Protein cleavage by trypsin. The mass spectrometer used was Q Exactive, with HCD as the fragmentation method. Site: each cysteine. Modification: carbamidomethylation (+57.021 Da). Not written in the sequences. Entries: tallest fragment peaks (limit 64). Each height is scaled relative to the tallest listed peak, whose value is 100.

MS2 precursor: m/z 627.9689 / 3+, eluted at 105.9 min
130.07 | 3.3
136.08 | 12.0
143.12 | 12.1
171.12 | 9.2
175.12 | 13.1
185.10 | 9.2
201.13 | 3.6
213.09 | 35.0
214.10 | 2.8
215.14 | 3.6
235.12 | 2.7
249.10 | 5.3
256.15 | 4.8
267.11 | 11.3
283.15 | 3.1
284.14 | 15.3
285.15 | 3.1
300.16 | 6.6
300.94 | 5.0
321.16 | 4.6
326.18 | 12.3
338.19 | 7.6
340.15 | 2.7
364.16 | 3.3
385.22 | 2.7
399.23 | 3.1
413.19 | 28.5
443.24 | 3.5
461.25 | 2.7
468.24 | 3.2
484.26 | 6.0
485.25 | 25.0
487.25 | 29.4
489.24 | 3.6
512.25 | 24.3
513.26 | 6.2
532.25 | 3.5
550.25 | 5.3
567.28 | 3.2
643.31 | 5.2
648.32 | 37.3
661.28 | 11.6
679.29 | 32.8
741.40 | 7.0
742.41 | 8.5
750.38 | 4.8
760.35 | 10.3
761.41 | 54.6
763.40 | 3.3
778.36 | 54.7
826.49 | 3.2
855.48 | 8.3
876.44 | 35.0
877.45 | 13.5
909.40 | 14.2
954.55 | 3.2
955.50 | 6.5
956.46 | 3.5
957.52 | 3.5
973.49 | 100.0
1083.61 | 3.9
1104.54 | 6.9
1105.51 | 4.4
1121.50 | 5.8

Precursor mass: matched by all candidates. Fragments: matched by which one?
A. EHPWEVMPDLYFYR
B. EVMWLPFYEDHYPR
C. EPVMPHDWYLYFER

Option A. b and y ions that find a matching peak: 12 for A, 1 for B and 2 for C.

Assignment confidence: near certain
Explained peaks:
m/z 136.08: immonium Y
m/z 175.12: y1
m/z 185.10: int(PD-CO)
m/z 213.09: int(PD)
m/z 235.12: int(HP)
m/z 249.10: b2-H2O
m/z 267.11: b2
m/z 321.16: y2-NH3
m/z 326.18: int(PDL)
m/z 338.19: y2
m/z 340.15: b5++
m/z 364.16: b3
m/z 413.19: int(PWE)
m/z 485.25: y3
m/z 487.25: y7++
m/z 489.24: int(PDLY)
m/z 512.25: int(PWEV)
m/z 550.25: b4
m/z 648.32: y4
m/z 661.28: b5-H2O
m/z 679.29: b5
m/z 760.35: b6-H2O
m/z 761.41: y5
m/z 778.36: b6
m/z 876.44: y6
m/z 909.40: b7
m/z 956.46: y7-NH3
m/z 973.49: y7
m/z 1104.54: y8